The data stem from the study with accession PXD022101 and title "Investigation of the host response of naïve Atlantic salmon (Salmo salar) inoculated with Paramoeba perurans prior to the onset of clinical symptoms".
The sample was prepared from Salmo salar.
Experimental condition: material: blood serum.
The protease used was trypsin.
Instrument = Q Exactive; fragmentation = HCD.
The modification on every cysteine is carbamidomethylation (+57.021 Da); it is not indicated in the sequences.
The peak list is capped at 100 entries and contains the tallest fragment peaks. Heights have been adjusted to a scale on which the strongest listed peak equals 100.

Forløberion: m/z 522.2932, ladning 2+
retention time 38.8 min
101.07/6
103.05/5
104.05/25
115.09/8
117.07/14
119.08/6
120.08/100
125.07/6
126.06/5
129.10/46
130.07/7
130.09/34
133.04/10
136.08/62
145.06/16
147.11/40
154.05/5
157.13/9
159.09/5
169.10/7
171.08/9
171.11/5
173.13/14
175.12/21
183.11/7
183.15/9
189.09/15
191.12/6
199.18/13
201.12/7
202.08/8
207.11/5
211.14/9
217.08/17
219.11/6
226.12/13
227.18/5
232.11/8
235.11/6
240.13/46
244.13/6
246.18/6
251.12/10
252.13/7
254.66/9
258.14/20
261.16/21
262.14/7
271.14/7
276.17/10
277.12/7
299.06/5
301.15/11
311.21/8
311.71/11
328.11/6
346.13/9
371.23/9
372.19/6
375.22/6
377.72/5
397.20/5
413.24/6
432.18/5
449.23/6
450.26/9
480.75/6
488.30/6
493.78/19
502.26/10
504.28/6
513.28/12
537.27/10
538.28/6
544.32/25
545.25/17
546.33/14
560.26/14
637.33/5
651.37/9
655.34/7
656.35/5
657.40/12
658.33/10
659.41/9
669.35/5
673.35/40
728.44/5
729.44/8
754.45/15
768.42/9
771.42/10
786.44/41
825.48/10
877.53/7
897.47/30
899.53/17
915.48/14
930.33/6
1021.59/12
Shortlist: none found
Precursor neutral mass: 1042.572 Da